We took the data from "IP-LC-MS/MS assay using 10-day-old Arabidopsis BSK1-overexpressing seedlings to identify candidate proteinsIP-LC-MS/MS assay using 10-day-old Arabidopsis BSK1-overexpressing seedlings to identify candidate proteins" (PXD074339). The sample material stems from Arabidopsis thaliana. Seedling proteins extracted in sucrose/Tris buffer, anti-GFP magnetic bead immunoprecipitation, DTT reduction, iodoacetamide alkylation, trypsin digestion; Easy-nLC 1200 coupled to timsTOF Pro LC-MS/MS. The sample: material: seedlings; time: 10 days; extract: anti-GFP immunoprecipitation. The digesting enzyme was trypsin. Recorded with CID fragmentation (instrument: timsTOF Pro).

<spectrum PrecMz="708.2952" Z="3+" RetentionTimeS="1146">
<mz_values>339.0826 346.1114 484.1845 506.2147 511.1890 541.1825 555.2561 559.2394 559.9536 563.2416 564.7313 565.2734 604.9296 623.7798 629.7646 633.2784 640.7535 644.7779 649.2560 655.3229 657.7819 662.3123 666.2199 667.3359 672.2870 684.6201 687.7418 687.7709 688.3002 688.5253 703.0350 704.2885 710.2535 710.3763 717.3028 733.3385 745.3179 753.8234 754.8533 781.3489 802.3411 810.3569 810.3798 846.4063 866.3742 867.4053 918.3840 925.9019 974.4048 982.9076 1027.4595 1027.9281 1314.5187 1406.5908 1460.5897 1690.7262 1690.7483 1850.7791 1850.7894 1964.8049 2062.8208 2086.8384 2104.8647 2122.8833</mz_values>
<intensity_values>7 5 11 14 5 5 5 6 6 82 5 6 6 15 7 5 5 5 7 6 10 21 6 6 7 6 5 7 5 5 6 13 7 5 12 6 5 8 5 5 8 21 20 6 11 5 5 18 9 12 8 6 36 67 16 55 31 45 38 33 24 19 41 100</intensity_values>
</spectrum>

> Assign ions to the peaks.
506.2147 [y4] | 563.2416 [y5] | 662.3123 [y6] | 555.2561 [y10++] | 623.7798 [y11++] | 1406.5908 [y12] | 810.3569 [y14++] | 1690.7262 [y15] | 1850.7791 [y16] | 925.9019 [y16++] | 1964.8049 [y17] | 982.9076 [y17++] | 684.6201 [y18+++] | 717.3028 [b7] | 564.7313 [b10++] | 1314.5187 [b12] | 974.4048 [y17-NH3++] | 649.2560 [b12-NH3++] | 2122.8833 [precursor]

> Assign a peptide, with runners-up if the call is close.
ASNC[+57.0215]ANVC[+57.0215]HNEGFVGGNC[+57.0215]R (prob. 0.99)